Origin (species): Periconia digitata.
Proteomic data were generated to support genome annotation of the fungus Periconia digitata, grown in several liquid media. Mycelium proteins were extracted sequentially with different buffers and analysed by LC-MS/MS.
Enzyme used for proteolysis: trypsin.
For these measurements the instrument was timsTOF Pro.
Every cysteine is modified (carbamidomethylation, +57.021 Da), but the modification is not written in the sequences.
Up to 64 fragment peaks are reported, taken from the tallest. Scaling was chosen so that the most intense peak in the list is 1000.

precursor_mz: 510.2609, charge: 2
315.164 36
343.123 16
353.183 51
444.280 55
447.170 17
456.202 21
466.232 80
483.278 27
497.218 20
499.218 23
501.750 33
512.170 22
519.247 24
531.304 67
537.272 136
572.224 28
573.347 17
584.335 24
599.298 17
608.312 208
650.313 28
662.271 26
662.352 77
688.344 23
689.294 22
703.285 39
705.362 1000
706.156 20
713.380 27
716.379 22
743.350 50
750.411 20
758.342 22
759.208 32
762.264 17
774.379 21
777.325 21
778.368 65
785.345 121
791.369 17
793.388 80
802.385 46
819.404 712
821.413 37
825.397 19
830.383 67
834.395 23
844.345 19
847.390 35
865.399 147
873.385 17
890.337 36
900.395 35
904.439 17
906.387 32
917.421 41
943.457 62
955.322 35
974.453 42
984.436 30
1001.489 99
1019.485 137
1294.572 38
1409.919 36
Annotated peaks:
y3 +YQR 466.232
y4 +A 537.272
y5 +A 608.312
y6 +P 705.362
y6^2 353.183
y7 +N 819.404
b3 +SIN 315.164
y6-17 688.344
y7-17 802.385
precursor-17^2 501.750
Ranking:
  SINPAAYQR | firm
Modified residues: none; Elemental formula: C44H70N14O14; Precursor error: -12.1 ppm; Bond coverage: 5 of 8; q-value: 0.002; Neutral mass: 1018.507 Da